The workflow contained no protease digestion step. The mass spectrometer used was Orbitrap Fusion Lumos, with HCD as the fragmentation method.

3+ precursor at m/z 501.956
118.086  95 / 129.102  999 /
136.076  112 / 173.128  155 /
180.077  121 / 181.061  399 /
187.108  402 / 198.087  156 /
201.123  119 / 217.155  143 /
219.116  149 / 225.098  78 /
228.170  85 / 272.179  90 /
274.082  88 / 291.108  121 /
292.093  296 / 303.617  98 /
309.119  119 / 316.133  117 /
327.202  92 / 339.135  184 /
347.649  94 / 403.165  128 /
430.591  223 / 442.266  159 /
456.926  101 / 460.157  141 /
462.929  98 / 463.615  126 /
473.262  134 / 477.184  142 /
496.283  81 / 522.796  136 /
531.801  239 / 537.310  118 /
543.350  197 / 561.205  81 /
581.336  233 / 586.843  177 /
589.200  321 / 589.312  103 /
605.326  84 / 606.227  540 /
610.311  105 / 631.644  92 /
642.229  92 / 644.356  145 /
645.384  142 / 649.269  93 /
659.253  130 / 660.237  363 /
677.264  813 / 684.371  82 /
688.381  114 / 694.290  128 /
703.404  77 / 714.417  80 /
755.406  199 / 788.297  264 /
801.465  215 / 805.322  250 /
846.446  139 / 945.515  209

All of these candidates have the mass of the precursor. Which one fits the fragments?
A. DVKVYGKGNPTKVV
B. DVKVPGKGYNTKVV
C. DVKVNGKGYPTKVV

It's A: DVKVYGKGNPTKVV. Counting the matched b and y ions gives 12 for A, 8 for B and 10 for C.

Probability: 0.99
Fragment ions:
- 118.09: y1
- 136.08: immonium Y
- 173.13: y3^2
- 187.11: a2
- 217.16: y2
- 272.18: y5^2
- 327.20: int. PTK
- 430.59: y12^3
- 442.27: b4
- 463.62: y13^3
- 496.28: parent-NH3^3
- 522.80: y10-H2O^2
- 531.80: y10^2
- 543.35: y5
- 581.34: y11^2
- 605.33: b5
- 644.36: b12^2
- 645.38: y12^2
- 714.42: y7